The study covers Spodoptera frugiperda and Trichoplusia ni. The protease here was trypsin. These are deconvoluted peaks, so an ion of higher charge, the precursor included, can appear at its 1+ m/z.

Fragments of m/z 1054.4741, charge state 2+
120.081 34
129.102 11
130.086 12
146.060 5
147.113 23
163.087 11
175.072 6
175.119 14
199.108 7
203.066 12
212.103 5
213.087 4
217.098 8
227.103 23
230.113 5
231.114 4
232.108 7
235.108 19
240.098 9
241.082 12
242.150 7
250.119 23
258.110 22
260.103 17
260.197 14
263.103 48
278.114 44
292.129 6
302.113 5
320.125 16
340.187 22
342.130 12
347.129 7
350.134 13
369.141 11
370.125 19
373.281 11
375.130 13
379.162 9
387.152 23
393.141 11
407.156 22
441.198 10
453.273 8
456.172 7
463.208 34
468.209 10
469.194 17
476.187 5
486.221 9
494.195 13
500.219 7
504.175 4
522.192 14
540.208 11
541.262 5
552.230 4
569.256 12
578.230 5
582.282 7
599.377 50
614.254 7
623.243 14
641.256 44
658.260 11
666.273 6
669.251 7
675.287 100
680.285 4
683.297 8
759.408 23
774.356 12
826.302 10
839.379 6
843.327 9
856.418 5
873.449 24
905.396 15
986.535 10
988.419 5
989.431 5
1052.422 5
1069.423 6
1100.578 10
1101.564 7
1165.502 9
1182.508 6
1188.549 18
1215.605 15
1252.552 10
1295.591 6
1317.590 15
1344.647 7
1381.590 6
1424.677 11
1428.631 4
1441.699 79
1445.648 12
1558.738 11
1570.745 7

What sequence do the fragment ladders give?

Precursor neutral mass is 2106.934 Da (m/z 1054.4741, charge state 2+).

Stepping through the y ions from the C-terminus, beginning from water plus a proton (19.018):
y1 175.119: +156.101 = R
y3 463.208: +288.089 = a gap that could be C(+57.02) + Q
y4 578.230: +115.022 = D
y5 675.287: +97.057 = P
y6 774.356: +99.069 = V
y7 905.396: +131.040 = M
y8 1052.422: +147.026 = M(+15.99)
y9 1165.502: +113.080 = L/I
y10 1252.552: +87.050 = S
y11 1381.590: +129.038 = E
From the final y ion to the full peptide (MH+): 726.35 = a stretch of undetermined residues

b ladder from the N-terminus, baseline proton = 1.007:
b2 258.110: +257.103 = a gap that could be A + W, or C(+57.02) + P, or E + Q
b3 387.152: +129.042 = E
b4 486.221: +99.069 = V
b 856.418: +370.197 = a stretch of undetermined residues

b 486.221 plus y 1381.590 differs from the neutral mass plus two protons by 241.14 = a gap that could be L/I + Q

Putting the steps together: {257.103}EV{241.14}ESLM(ox)MVPD{288.089}R. This is not a full sequence. L = Leu or Ile.

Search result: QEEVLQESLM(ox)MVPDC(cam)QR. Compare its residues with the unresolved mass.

QE accounts for the 257.103 gap (calc. 257.101).
LQ accounts for the 241.14 gap (calc. 241.143).
C(cam)Q accounts for the 288.089 gap (calc. 288.089).
Whole peptide: calculated 2106.938 Da, measured 2106.934.

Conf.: good
Peak assignments: y1 +R at 175.119, y3 +C(cam)Q at 463.208, y4 +D at 578.230, y5 +P at 675.287, y6 +V at 774.356, y7 +M at 905.396, y8 +M(ox) at 1052.422, y9 +L at 1165.502, y10 +S at 1252.552, y11 +E at 1381.590, b2 +QE at 258.110, b3 +E at 387.152, b4 +V at 486.221, b7 +LQE at 856.418, y5-NH3 at 658.260, y10-CH4SO at 1188.549, y12-CH4SO at 1445.648, y13-CH4SO at 1558.738, b2-H2O at 240.098, b2-NH3 at 241.082, b3-H2O at 369.141, b3-NH3 at 370.125, b4-H2O at 468.209, b4-NH3 at 469.194, b5-NH3 at 582.282, b7-NH3 at 839.379, b11-NH3 at 1317.590, a2 at 230.113